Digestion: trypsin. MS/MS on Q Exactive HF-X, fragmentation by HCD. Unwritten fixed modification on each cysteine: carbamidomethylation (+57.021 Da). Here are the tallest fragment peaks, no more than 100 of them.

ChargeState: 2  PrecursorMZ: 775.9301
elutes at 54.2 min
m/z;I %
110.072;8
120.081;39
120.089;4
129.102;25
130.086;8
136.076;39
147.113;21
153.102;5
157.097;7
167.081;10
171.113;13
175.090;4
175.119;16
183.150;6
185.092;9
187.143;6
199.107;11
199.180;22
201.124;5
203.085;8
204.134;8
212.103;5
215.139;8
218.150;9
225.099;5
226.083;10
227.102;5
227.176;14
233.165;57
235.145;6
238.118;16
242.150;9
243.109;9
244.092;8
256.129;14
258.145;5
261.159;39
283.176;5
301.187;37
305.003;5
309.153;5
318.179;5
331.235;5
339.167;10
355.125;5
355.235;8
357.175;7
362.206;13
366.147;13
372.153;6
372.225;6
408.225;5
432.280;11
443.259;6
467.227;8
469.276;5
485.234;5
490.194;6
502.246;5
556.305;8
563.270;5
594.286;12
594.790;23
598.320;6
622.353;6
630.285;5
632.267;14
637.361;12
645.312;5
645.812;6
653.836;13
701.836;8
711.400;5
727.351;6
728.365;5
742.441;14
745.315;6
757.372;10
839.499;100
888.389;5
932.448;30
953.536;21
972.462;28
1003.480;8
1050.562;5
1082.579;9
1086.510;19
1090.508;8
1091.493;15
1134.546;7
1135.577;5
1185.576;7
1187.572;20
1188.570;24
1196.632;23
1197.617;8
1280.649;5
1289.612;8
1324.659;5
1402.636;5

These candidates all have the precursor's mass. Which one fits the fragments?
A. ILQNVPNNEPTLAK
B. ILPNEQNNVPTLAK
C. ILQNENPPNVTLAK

Result: C, ILQNENPPNVTLAK. b and y ions with a match: 10 for A, 7 for B and 14 for C.

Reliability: high, 99%
Peak annotations: y8 at 839.499 | y1-H2O at 129.102 | y11 at 1196.632 | a2 at 199.180 | y1 at 147.113 | y9 at 953.536 | b2 at 227.176 | y7 at 742.441 | y12-H2O²⁺ at 653.836 | y4 at 432.280 | y2 at 218.150 | y10 at 1082.579 | b9-NH3 at 1003.480 | y1-NH3 at 130.086 | b3 at 355.235 | b5 at 598.320 | PPNVTL internal at 622.353 | QNE internal at 372.153 | y2-NH3 at 201.124 | b4 at 469.276 | PPNV internal at 408.225 | LQNE internal at 485.234 | NPP internal at 309.153 | y12 at 1324.659 | y3 at 331.235